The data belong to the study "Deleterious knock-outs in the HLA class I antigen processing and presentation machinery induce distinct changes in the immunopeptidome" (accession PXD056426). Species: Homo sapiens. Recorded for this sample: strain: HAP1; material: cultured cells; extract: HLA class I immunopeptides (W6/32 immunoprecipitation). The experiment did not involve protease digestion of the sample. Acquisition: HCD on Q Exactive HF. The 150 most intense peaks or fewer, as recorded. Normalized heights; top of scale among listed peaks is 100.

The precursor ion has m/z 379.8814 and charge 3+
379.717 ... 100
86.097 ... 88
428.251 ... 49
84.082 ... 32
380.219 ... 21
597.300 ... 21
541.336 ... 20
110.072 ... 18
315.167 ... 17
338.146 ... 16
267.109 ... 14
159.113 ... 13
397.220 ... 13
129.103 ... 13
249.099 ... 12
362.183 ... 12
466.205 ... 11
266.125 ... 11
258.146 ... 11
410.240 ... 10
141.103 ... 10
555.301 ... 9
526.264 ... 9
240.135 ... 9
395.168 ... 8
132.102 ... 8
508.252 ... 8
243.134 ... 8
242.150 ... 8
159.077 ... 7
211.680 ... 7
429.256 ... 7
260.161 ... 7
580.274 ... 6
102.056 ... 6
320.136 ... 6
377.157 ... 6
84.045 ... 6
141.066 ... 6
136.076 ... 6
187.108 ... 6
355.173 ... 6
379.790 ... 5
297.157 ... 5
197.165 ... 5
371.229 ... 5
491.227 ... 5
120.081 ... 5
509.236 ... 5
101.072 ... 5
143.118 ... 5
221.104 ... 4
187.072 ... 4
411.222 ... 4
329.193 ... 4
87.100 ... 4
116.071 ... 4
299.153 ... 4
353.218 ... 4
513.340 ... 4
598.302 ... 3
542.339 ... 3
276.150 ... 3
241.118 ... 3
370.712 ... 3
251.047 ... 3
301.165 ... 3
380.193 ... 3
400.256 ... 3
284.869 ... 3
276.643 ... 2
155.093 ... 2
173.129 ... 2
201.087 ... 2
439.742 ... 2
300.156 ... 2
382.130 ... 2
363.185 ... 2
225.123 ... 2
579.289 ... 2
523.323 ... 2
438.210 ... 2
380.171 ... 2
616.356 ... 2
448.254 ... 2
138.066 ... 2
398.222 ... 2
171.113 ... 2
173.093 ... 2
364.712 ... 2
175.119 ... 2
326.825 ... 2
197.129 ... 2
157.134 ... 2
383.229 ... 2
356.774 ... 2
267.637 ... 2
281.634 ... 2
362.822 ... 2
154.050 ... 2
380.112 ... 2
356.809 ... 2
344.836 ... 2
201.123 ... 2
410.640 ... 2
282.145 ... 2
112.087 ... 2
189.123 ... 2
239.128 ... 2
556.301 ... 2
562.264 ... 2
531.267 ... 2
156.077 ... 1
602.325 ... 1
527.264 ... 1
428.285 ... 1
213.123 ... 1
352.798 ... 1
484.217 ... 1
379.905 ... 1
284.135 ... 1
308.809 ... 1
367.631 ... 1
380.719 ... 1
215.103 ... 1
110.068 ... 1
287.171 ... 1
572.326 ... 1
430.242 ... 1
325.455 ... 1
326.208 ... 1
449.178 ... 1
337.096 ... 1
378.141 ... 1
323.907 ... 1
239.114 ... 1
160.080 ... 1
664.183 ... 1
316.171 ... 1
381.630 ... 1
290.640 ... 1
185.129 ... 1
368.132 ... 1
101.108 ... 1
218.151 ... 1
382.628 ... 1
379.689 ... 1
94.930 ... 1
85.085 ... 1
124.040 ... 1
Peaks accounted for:
84.045 immonium E-H2O
84.082 immonium K-NH3
85.085 immonium K-NH3 iso1
86.097 immonium L/I
87.100 immonium L/I iso1
101.072 immonium Q
101.108 a1
102.056 immonium E
110.072 immonium H
132.102 y1
143.118 int(LG-CO)
157.134 int(LA-CO)
171.113 int(LG)
173.093 int(AE-CO)
185.129 int(LA)
201.087 int(AE)
239.114 int(EH-CO)
240.135 b2-H2O
241.118 b2-NH3
242.150 y2-H2O
243.134 y2-NH3
249.099 int(EH-H2O)
258.146 b2
260.161 y2
266.125 int(HQ)
267.109 int(EH)
282.145 int(ELG-H2O)
290.640 y5-NH3++
299.153 y5++
300.156 int(ELG)
320.136 int(AEH-H2O)
338.146 int(AEH)
353.218 b3-H2O
371.229 b3
377.157 int(EHQ-H2O)
395.168 int(EHQ)
397.220 y3
398.222 y3 iso1
400.256 a4
410.240 b4-H2O
411.222 b4-NH3
428.251 b4
429.256 b4 iso1
439.742 b8++
466.205 int(AEHQ)
508.252 y4-H2O
509.236 y4-NH3
513.340 a5
523.323 b5-H2O
526.264 y4
527.264 y4 iso1
541.336 b5
542.339 b5 iso1
579.289 y5-H2O
580.274 y5-NH3
597.300 y5
598.302 y5 iso1
Possible identities: {"KELGLAEHQL": "99%"}
Modifications: none; Elemental formula: C50H84N14O16; Monoisotopic mass: 1136.6190 Da; Share of listed intensity explained: 57%; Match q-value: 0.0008; Protein's organism: Homo sapiens; Measured neutral mass: 1136.622 Da